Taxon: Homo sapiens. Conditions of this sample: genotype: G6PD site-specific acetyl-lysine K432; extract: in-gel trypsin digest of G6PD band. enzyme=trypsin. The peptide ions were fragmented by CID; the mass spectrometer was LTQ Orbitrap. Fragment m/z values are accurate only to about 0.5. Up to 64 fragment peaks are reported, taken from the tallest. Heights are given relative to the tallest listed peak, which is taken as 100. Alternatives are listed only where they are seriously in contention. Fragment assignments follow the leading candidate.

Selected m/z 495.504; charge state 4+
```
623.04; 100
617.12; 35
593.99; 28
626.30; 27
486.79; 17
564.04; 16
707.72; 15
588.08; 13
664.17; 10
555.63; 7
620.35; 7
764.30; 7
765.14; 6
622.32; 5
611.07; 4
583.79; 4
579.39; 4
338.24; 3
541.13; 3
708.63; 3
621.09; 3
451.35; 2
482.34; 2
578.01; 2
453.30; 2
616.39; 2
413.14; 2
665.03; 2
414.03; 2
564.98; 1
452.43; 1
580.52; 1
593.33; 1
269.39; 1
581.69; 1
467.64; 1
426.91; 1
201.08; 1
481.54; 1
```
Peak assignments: 338.24 is y2, 451.35 is y3, 564.04 is y8++, 593.99 is y14+++, 621.09 is y9++, 623.04 is y15+++, 664.17 is y10++, 707.72 is y11++, 764.30 is y12++
Candidates, best first:
#1 LSNHISSLFREDQ[+0.9840]IYR (tentative)
#2 LSN[+0.9840]HISSLFREDQIYR (speculative)
The fragments leave the site open.
Protein: Glucose-6-phosphate 1-dehydrogenase (G6PD, P11413)